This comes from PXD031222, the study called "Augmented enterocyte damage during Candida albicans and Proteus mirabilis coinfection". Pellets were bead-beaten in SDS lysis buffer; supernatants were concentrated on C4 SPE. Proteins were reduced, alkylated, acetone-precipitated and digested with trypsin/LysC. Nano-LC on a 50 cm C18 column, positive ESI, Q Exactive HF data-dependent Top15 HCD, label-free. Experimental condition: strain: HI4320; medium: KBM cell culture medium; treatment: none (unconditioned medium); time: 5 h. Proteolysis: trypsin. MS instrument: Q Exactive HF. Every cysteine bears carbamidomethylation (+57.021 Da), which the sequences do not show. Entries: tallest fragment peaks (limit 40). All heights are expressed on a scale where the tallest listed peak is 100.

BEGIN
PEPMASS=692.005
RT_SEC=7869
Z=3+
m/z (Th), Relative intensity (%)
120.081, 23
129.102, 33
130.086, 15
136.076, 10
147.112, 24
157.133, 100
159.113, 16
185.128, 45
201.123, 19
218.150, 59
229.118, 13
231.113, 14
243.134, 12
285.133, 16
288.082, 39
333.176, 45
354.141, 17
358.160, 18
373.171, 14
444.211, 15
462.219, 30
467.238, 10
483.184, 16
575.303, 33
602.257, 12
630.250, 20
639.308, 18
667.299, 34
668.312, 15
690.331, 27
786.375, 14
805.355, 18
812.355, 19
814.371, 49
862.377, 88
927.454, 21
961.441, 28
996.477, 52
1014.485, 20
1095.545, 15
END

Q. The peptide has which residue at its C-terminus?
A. K, that is, lysine.

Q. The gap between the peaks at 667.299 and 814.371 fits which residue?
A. Subtraction gives 147.072, which matches the residue mass of phenylalanine (F) (147.068).

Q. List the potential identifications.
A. ALESEHFISVVGDDLEDAK
Assignment confidence: confident

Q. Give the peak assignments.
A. {"y1+": 147.112, "y2+": 218.150, "y3+": 333.176, "y4+": 462.219, "y5+": 575.303, "y6+": 690.331, "y7+": 805.355, "y8+": 862.377, "y9+": 961.441, "b2+": 185.128, "b6+": 667.299, "b7+": 814.371, "b8+": 927.454, "b9+": 1014.485, "y1-H2O+": 129.102, "y1-NH3+": 130.086, "y2-NH3+": 201.123, "y4-H2O+": 444.211, "b9-H2O+": 996.477, "b10-H2O+": 1095.545, "a2+": 157.133, "a6+": 639.308, "a7+": 786.375, "internal-DL": 229.118, "internal-LE": 243.134, "internal-HF": 285.133, "internal-GDD": 288.082, "internal-SEH": 354.141, "internal-DLE": 358.160, "internal-ESEH": 483.184, "F immonium": 120.081}